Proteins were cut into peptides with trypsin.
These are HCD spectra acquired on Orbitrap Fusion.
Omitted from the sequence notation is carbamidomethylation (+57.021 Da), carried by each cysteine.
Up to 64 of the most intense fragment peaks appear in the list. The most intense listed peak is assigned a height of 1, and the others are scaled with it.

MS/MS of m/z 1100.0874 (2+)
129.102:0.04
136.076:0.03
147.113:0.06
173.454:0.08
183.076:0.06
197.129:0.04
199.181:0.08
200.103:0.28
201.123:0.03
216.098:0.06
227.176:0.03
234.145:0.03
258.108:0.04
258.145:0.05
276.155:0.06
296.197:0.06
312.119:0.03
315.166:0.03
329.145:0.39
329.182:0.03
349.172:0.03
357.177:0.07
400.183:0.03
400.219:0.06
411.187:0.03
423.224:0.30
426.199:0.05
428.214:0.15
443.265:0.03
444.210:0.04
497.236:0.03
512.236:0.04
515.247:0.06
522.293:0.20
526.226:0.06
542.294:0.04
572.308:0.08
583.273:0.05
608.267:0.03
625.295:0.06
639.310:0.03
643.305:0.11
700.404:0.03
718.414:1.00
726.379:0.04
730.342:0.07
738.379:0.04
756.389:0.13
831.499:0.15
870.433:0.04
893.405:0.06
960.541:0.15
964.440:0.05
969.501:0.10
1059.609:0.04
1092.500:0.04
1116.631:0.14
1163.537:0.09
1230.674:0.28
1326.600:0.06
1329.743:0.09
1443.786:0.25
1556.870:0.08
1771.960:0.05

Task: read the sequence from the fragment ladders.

The neutral mass is 2198.160 Da for the 2+ precursor at m/z 1100.0874.

y ladder, read from the C-terminal end, beginning with water plus a proton (19.018):
y1 147.113: +128.095 = K
y2 276.155: +129.042 = E
y3 423.224: +147.069 = F
y4 522.293: +99.069 = V
y6 718.414: +196.121 = perhaps P + V (order unknown)
y7 831.499: +113.085 = L/I
y8 960.541: +129.042 = E
y9 1059.609: +99.068 = V
y10 1116.631: +57.022 = G
y11 1230.674: +114.043 = N
y12 1329.743: +99.069 = V
y13 1443.786: +114.043 = N
y14 1556.870: +113.084 = L/I
y16 1771.960: +215.090 = perhaps N + T, or Q + S (order unknown)
Difference between MH+ and the last y ion: 427.21 = a stretch that the mass alone does not identify

b series read N-terminus first; origin at a proton (1.007):
b2 200.103: +199.096 = perhaps A + Q (order unknown)
b3 329.145: +129.042 = E
b4 428.214: +99.069 = V
b5 515.247: +87.033 = S
b6 643.305: +128.058 = Q
b7 756.389: +113.084 = L/I
b8 870.433: +114.044 = N
b9 969.501: +99.068 = V

Result: <199.096>EVSQLNVNGVEL<196.121>VFEK, incomplete where a mass is shown. L stands for leucine or isoleucine, which have the same mass.

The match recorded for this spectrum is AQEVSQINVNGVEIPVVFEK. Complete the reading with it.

199.096 = AQ (calculated 199.096)
196.121 = PV (calculated 196.121)
Calculated mass 2198.158 Da; observed 2198.160 Da.

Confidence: confident, 99%
Ion assignments: 718.41 is y_6; 329.15 is b_3; 423.22 is y_3; 1230.67 is y_11; 200.10 is b_2; 1443.79 is y_13; 522.29 is y_4; 428.21 is b_4; 960.54 is y_8; 831.50 is y_7; 1116.63 is y_10; 756.39 is b_7; 643.31 is b_6; 969.50 is b_9; 1329.74 is y_12; 1556.87 is y_14; 572.31 is int. PVVFE; 357.18 is int. QEV; 400.22 is a_4; 276.16 is y_2; 147.11 is y_1; 216.10 is int. SQ; 296.20 is int. PVV; 625.30 is b_6-H2O; 183.08 is b_2-NH3; 515.25 is b_5; 1771.96 is y_16; 258.15 is y_2-H2O; 870.43 is b_8; 258.11 is int. QE; 129.10 is y_1-H2O; 738.38 is b_7-H2O; 197.13 is int. PV; 1059.61 is y_9; 444.21 is int. QEVS; 411.19 is b_4-NH3; 329.18 is int. SQI; 700.40 is y_6-H2O; 497.24 is b_5-H2O; 315.17 is int. VSQ; 312.12 is b_3-NH3; 443.27 is int. PVVF; 400.18 is int. NGVE
Probably mixed in: IIGDETDMYAQAYFAYDSK [z=2] - 227.18 is b_2; 234.15 is y_2; 349.17 is y_3; 512.24 is y_4; 583.27 is y_5; 730.34 is y_6; 893.41 is y_7; 964.44 is y_8; 1092.50 is y_9; 1163.54 is y_10; 1326.60 is y_11